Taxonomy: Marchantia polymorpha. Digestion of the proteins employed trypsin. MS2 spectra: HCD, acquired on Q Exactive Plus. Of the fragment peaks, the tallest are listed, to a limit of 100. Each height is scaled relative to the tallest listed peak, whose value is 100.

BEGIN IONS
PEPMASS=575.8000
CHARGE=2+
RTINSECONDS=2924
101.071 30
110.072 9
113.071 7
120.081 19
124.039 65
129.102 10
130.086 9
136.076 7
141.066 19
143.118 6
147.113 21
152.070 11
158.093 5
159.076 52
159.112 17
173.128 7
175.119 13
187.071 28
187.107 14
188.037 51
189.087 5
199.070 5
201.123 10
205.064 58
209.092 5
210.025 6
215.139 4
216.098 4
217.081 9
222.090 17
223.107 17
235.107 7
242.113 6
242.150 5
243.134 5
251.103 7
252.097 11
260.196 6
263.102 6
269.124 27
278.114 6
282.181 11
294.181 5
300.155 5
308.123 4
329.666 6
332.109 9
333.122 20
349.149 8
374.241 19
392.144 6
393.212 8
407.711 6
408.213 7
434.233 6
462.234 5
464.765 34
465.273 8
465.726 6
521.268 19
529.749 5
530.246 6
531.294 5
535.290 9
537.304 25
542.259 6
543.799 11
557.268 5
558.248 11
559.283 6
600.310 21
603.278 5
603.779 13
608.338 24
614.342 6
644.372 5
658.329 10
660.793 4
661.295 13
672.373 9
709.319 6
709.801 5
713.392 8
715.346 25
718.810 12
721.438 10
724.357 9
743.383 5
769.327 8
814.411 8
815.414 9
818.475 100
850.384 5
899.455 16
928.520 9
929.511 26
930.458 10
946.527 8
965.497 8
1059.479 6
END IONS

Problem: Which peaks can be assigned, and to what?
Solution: y1 +K 147.11, y2 +I 260.20, y3 +N 374.24, y4 +Y 537.30, y5 +A 608.34, y7 +PL 818.48, y8 +Q 946.53, b2 +GM[Oxidation] 205.06, b3 +Q 333.12, y1-H2O 129.10, y1-NH3 130.09, y8-NH3 929.51, b2-CH4SO 141.07, b3-CH4SO 269.12, parent-CH4SO++ 543.80, int PLA 282.18, int AYN 349.15, int LAYN 462.23, int PLAYN 559.28, int PLAYNI 672.37, imm(Q) 101.07, imm(Y) 136.08

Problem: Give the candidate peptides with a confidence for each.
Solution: GM[Oxidation]QPLAYNIK
Probability: 0.99
Probably mixed in: DATDDFEDVGHSTSAR (3+, m/z 574.91): y1 175.12, b2 187.07, y4 434.23, y5 521.27, y6 658.33, y7 715.35, y8 814.41